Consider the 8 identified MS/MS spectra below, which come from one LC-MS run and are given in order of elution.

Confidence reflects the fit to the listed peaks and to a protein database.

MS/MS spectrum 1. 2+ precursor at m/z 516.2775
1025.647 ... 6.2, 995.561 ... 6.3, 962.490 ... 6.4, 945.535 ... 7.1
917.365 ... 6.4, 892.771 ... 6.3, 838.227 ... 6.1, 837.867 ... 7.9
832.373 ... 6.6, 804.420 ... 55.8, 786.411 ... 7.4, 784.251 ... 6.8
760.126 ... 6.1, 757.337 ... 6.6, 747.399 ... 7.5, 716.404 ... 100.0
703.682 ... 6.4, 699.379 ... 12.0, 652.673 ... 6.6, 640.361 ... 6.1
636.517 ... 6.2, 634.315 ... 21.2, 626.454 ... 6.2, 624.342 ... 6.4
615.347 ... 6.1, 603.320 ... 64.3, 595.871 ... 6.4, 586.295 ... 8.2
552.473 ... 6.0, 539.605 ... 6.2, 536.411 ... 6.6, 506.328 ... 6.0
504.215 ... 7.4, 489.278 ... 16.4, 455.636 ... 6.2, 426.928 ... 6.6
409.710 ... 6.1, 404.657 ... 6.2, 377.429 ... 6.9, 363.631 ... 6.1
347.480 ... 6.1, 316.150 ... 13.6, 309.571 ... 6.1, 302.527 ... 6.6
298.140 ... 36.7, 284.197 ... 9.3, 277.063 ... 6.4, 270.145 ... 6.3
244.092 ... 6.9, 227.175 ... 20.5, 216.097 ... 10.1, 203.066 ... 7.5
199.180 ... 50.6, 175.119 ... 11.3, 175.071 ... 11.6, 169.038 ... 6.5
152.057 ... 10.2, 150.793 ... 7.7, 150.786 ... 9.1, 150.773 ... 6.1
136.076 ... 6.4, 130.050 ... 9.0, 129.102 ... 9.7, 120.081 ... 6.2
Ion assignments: a2 at 175.071 | y1 at 175.119 | b2 at 203.066 | b3-H2O at 298.140 | b3 at 316.150 | y4 at 489.278 | y5-NH3 at 586.295 | y5 at 603.320 | y6-NH3 at 699.379 | y6 at 716.404
Best hit: DSILNTNVR
Conf.: 99%
Mods: none
Intensity explained: 36%
Bonds covered: 5 of 8
Taxon: Chlamydomonas reinhardtii
Observed mass: 1030.540 Da

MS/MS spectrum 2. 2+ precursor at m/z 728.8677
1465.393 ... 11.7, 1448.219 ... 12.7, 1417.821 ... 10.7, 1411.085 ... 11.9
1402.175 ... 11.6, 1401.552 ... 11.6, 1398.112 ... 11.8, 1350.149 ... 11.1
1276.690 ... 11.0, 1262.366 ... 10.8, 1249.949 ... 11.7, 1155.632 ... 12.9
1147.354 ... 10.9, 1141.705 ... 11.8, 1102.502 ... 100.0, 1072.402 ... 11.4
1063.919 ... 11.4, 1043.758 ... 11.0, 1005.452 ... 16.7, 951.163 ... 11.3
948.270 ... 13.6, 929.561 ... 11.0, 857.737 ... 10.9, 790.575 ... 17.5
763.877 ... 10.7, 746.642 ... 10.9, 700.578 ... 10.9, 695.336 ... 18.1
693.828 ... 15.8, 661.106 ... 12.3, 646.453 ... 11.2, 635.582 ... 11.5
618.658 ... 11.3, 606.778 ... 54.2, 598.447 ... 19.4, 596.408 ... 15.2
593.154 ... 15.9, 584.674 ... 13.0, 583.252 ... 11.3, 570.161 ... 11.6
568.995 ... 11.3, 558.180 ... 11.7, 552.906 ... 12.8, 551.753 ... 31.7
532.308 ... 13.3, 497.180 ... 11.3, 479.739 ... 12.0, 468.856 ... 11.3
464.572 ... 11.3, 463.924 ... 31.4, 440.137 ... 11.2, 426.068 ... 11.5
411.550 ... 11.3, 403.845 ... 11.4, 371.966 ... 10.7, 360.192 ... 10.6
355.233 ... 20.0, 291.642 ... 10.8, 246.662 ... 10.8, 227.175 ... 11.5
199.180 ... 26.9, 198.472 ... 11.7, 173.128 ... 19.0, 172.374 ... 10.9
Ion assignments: a2 at 199.180 | b2 at 227.175 | b3 at 355.233 | y10++ at 551.753 | y11-H2O++ at 606.778 | y9 at 1005.452 | y10 at 1102.502
Best hit: LLQPGGDLTEEER
Conf.: 90%
Mods: none
Intensity explained: 27%
Bonds covered: 3 of 12
Taxon: Chlamydomonas reinhardtii
Observed mass: 1455.721 Da

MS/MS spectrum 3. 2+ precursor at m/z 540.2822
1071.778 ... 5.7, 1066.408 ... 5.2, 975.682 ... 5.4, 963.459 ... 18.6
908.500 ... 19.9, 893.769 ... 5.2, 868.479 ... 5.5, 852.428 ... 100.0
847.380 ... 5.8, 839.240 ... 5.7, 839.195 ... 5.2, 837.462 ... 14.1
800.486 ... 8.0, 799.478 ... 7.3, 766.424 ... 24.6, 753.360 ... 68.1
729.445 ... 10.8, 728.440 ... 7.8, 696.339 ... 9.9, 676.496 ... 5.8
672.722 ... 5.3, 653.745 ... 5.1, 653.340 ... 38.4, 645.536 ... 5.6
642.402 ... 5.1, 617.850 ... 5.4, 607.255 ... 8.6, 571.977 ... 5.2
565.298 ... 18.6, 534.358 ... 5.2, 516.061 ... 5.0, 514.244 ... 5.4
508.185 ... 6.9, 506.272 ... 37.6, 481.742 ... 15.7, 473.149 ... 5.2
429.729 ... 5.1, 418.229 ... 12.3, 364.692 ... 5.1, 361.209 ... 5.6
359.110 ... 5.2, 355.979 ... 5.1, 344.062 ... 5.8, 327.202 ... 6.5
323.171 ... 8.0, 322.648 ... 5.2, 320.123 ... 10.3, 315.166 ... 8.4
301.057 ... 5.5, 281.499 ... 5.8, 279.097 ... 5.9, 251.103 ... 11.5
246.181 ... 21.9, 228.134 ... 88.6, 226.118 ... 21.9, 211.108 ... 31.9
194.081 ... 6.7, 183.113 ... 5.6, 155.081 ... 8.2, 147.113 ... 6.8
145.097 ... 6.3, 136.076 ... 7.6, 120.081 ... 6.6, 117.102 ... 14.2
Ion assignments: imm(F) at 120.081 | y1 at 147.113 | b2-NH3 at 211.108 | b2 at 228.134 | y2 at 246.181 | internal FGD at 320.123 | b3 at 327.202 | y3 at 361.209 | y4 at 418.229 | y9-H2O++ at 481.742 | y5 at 565.298 | y6 at 696.339 | y7 at 753.360 | y8 at 852.428 | y9-NH3 at 963.459
Best hit: VQVGMFGDVK
Conf.: 99%
Mods: none
Intensity explained: 49%
Bonds covered: 8 of 9
Taxon: Chlamydomonas reinhardtii
Observed mass: 1078.550 Da

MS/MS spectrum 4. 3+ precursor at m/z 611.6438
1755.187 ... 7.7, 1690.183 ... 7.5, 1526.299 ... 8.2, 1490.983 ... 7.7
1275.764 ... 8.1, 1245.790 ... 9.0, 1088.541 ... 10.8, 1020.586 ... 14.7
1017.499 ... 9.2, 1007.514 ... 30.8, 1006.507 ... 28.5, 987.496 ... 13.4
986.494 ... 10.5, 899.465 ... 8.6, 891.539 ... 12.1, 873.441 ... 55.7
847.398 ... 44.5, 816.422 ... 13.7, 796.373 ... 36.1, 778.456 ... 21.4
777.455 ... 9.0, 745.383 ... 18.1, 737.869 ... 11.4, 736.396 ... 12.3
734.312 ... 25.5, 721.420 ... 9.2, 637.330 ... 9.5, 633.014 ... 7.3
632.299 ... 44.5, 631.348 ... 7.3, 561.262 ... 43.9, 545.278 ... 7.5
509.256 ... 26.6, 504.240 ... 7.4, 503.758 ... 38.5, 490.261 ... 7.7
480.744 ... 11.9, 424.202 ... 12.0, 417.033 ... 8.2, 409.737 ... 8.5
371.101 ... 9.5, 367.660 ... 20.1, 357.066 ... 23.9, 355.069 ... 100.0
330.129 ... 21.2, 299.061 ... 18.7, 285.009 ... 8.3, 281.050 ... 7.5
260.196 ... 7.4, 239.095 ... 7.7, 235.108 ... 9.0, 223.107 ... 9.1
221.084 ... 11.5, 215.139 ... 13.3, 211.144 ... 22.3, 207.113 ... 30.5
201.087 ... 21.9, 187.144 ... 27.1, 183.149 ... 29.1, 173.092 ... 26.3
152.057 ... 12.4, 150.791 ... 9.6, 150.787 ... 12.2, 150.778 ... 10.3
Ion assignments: internal EEA at 330.129 | b7++ at 367.660 | b8++ at 424.202 | b9++ at 480.744 | y4 at 504.240 | b10++ at 509.256 | y5 at 561.262 | y6 at 632.299 | b7 at 734.312 | y7 at 745.383 | y8 at 816.422 | b8 at 847.398 | y9 at 873.441 | b10 at 1017.499 | b11 at 1088.541
Best hit: KM(+15.99)DSANALIGALAGEEAR
Conf.: 90%
Mods: oxidation on M2
Intensity explained: 32%
Bonds covered: 8 of 17
Observed mass: 1831.910 Da

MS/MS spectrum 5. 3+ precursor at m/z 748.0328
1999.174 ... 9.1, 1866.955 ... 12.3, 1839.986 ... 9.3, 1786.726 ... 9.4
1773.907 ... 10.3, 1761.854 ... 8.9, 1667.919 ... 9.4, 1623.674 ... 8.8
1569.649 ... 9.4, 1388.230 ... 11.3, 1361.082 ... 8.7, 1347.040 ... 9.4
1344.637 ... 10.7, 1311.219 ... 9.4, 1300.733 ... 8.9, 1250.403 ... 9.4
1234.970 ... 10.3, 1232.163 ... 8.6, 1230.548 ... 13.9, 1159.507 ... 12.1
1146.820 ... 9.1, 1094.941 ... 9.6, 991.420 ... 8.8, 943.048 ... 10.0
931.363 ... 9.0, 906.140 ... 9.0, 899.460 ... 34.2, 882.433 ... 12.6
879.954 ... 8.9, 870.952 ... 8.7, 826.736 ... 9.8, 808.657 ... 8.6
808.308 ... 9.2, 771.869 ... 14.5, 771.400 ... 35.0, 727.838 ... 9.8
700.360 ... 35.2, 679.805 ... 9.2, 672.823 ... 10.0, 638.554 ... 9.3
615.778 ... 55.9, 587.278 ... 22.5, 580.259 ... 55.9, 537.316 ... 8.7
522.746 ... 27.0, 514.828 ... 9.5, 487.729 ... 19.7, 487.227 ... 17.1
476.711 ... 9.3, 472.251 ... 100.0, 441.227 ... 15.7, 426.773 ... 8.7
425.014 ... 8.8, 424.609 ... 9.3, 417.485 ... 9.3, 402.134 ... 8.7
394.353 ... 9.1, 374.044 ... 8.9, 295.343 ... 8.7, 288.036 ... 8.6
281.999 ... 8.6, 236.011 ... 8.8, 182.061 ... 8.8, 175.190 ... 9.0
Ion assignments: y8-H2O++ at 441.227 | y4 at 472.251 | b9++ at 487.227 | b9++ isotope at 487.729 | b10++ at 522.746 | b11++ at 580.259 | y5 at 587.278 | b12++ at 615.778 | y6 at 700.360 | b14-NH3++ at 727.838 | y7 at 771.400 | b15++ at 771.869 | y8-NH3 at 882.433 | y8 at 899.460 | b11 at 1159.507 | b12 at 1230.548
Best hit: DHHGVQLDAADAIQAIDPAER
Conf.: 90%
Mods: none
Intensity explained: 52%
Bonds covered: 9 of 20
Taxon: Chlamydomonas reinhardtii
Observed mass: 2241.077 Da

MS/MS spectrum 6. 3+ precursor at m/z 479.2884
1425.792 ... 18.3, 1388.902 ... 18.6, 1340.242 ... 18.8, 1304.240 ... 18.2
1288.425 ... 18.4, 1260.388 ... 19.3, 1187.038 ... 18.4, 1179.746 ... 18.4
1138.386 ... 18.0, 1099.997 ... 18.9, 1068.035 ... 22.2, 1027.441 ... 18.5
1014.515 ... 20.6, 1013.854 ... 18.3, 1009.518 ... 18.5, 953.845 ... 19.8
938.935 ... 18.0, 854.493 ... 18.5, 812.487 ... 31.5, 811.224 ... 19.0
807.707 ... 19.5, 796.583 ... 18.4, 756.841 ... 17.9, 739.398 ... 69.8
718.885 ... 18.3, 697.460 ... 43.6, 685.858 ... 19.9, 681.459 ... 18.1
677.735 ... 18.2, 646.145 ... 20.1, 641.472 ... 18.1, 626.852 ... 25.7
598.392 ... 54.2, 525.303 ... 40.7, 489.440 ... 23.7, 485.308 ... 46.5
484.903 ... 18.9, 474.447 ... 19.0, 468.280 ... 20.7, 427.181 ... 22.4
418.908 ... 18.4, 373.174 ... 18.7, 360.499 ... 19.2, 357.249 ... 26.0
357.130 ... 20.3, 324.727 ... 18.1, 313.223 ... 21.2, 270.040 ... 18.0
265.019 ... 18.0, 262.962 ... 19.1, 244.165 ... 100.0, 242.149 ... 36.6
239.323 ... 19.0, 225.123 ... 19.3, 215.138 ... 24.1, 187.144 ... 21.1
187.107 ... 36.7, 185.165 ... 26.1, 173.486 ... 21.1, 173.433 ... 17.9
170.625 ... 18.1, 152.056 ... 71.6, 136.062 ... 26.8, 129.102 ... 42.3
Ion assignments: y1-H2O at 129.102 | y2 at 244.165 | b3 at 313.223 | y3 at 357.249 | internal PDVD at 427.181 | y4-NH3 at 468.280 | y4 at 485.308 | b5 at 525.303 | y5 at 598.392 | y6 at 697.460 | b7 at 739.398 | y7 at 812.487
Best hit: AKLPDVDVLQLPK
Conf.: 99%
Mods: none
Intensity explained: 32%
Bonds covered: 8 of 12
Taxon: Chlamydomonas reinhardtii
Observed mass: 1434.843 Da

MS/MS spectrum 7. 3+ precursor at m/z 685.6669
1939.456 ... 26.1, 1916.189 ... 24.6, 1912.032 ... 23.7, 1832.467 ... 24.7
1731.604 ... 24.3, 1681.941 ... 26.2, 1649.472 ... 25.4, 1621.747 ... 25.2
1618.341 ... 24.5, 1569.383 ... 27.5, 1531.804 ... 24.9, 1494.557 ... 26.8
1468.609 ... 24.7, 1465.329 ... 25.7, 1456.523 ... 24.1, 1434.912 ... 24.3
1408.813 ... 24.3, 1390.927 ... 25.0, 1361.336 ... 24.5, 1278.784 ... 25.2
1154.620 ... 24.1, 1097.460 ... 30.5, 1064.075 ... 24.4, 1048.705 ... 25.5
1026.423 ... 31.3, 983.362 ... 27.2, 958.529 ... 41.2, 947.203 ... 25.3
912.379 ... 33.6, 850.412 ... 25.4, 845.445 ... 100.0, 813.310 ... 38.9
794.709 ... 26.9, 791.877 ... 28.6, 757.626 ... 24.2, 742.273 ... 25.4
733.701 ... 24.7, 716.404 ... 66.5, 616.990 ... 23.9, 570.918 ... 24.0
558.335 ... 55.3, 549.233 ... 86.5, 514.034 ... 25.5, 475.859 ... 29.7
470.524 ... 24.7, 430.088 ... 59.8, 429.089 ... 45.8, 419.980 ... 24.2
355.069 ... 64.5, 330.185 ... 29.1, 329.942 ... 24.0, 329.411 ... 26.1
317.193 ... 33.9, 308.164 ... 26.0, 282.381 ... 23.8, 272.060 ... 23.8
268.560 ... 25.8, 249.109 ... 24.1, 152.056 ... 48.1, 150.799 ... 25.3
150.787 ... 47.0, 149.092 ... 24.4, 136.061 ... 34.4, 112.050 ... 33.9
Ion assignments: y3 at 317.193 | b11++ at 549.233 | y5 at 558.335 | y7 at 716.404 | b7 at 742.273 | b8 at 813.310 | y8 at 845.445 | y17-NH3++ at 850.412 | b9 at 912.379 | y9 at 958.529 | b10 at 1026.423 | b11 at 1097.460
Best hit: SHNSNSDAVNALESALQAAR
Conf.: 90%
Mods: none
Intensity explained: 28%
Bonds covered: 9 of 19
Taxon: Chlamydomonas reinhardtii
Observed mass: 2053.979 Da

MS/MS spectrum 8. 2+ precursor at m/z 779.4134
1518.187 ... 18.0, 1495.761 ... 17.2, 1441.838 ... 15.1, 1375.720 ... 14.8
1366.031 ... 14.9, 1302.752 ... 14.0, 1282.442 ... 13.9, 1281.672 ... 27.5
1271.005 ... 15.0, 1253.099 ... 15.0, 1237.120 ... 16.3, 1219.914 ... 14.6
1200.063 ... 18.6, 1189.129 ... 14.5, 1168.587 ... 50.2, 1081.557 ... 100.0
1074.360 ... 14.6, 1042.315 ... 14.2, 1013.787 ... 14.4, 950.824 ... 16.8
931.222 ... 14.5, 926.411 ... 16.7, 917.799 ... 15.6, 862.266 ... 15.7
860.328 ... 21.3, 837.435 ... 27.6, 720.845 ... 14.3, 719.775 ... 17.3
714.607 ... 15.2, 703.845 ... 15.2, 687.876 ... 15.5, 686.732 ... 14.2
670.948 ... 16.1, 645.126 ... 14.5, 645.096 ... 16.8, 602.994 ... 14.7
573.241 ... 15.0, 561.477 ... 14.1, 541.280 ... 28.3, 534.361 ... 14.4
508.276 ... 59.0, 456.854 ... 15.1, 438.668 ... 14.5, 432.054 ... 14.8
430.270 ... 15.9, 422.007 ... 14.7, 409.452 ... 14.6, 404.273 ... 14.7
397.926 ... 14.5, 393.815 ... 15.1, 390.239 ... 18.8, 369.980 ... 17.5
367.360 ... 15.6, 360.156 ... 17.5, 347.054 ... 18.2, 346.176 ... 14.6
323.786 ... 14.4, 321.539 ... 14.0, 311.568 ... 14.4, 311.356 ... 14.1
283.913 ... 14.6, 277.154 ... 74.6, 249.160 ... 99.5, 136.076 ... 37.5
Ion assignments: imm(Y) at 136.076 | a2 at 249.160 | b2 at 277.154 | internal PFD at 360.156 | b3 at 390.239 | y4 at 508.276 | y9++ at 541.280 | y7 at 837.435 | y9 at 1081.557 | y10 at 1168.587 | y11 at 1281.672
Best hit: LYLSPFDLTPTYK
Conf.: 90%
Mods: none
Intensity explained: 40%
Bonds covered: 5 of 12
Taxon: Chlamydomonas reinhardtii
Observed mass: 1556.812 Da

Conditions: The analysed material came from Chlamydomonas reinhardtii. Sample conditions: material: soluble secretome of mating gametes; extract: SDS-PAGE gel slice, tryptic digest. The digest was prepared with trypsin. The peptides were measured on Orbitrap Fusion.